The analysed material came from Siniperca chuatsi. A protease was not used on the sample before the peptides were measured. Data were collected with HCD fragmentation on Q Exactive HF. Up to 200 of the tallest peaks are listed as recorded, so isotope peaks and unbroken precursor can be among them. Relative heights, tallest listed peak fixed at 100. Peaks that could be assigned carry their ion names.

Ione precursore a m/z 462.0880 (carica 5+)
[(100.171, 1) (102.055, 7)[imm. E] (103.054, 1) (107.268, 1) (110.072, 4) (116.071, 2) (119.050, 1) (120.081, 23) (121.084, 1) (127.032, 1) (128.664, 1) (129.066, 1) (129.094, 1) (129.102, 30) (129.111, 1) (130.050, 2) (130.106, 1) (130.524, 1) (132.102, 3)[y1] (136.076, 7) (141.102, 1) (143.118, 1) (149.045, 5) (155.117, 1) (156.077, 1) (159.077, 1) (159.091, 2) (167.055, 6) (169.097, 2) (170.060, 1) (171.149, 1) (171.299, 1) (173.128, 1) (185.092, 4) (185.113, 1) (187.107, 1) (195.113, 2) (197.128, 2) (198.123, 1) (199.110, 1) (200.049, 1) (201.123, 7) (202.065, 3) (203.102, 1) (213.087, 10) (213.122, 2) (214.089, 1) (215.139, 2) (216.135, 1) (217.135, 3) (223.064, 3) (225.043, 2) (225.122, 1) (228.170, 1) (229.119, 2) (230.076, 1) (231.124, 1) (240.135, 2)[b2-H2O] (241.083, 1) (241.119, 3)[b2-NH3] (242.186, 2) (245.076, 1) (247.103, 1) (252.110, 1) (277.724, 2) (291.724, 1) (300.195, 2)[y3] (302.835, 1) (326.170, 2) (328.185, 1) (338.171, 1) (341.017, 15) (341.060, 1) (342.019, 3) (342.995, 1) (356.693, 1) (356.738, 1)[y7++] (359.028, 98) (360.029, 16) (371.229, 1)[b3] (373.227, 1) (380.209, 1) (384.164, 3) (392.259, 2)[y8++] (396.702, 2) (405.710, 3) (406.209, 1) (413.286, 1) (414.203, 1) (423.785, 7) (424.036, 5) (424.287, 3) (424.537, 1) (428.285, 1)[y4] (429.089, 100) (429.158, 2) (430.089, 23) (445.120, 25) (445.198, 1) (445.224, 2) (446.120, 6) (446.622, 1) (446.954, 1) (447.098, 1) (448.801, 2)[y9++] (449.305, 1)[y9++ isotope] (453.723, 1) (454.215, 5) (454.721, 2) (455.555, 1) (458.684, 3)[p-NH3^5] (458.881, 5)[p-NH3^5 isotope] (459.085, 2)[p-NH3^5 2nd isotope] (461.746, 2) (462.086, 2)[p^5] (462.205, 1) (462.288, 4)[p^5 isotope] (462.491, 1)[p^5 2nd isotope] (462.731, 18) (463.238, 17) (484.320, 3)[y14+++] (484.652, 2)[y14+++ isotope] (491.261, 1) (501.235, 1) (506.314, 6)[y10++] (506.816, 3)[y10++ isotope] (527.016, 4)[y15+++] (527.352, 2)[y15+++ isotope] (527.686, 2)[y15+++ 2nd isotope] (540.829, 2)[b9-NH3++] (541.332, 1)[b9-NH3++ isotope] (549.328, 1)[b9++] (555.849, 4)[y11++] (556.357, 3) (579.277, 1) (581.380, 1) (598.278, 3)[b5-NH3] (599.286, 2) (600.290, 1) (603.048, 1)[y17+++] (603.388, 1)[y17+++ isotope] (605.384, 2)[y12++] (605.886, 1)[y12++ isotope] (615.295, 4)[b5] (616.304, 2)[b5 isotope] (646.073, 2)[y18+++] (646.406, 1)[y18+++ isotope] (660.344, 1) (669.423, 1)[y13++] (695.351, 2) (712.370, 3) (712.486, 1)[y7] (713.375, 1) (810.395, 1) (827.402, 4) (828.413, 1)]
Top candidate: KEIEDLKIKVVDLAGVKKPAL - fairly high, 90%
Monoisotopic mass: 2305.3985 Da | Explained intensity: 14% | Bond coverage: 15 of 20 | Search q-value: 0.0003 | Protein match: Troponin I (B9VJM2) | Measured neutral mass: 2305.404 Da | Stretches of unproven order: K1-I3, G15-K17, P19-A20